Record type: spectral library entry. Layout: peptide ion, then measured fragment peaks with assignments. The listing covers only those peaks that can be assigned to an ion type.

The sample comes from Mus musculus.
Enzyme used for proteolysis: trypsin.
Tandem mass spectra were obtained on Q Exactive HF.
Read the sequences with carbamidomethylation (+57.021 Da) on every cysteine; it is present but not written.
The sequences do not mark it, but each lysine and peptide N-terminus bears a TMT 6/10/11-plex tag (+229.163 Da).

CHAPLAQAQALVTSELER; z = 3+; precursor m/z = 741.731
[158.093, 544] = y1-NH3
[172.108, 562] = int. AQ-CO
[175.119, 3193] = y1
[183.149, 1995] = int. PL-CO
[185.129, 407] = int. LA
[200.103, 1873] = int. AQ
[211.144, 1560] = int. PL
[217.082, 437] = int. SE
[230.170, 3398] = tag ion
[243.134, 490] = int. EL
[264.134, 2942] = b2(2+)
[271.140, 1129] = int. AQA
[282.181, 984] = int. APL
[287.135, 485] = y2-NH3
[299.652, 4753] = b3(2+)
[300.119, 558] = int. TSE-H2O
[313.187, 508] = int. LAQ
[318.129, 420] = int. TSE
[348.178, 2195] = b4(2+)
[362.206, 729] = a1
[390.201, 2106] = b1
[400.219, 424] = y3-NH3
[404.721, 3960] = b5(2+)
[410.240, 684] = int. PLAQ
[417.246, 1298] = y3
[440.239, 1792] = b6(2+)
[499.265, 1362] = a2
[504.269, 2263] = b7(2+)
[527.260, 5845] = b2
[539.787, 1333] = b8(2+)
[546.288, 391] = y4
[570.302, 1564] = a3
[598.298, 10000] = b3
[633.322, 759] = y5
[734.369, 1837] = y6
[780.441, 529] = a5
[808.434, 1453] = b5
[833.437, 2241] = y7
[879.471, 1594] = b6
[946.521, 1782] = y8
[1007.529, 424] = b7
[1017.558, 1796] = y9
[1128.592, 414] = y10-NH3
[1145.616, 794] = y10
[1216.655, 659] = y11
ID confidence: confident

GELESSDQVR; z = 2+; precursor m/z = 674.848
[158.093, 4048] = y1-NH3
[175.119, 9372] = y1
[230.170, 8709] = tag ion
[243.134, 1053] = int. EL
[244.093, 1962] = int. DQ
[257.161, 1115] = y2-NH3
[259.197, 607] = a1
[274.187, 827] = y2
[287.192, 1147] = b1
[384.236, 1168] = y3-H2O
[385.219, 1153] = y3-NH3
[388.239, 3313] = a2
[402.246, 10000] = y3
[416.234, 6512] = b2
[418.157, 850] = int. SSDQ
[501.323, 686] = a3
[529.319, 4001] = b3
[630.368, 1096] = a4
[658.361, 5999] = b4
[691.336, 3575] = y6
[727.383, 893] = b5-H2O
[745.394, 1145] = b5
[804.430, 954] = a6
[832.426, 1078] = b6
[933.464, 2332] = y8
[947.452, 7118] = b7
[1075.512, 2121] = b8
ID confidence: confident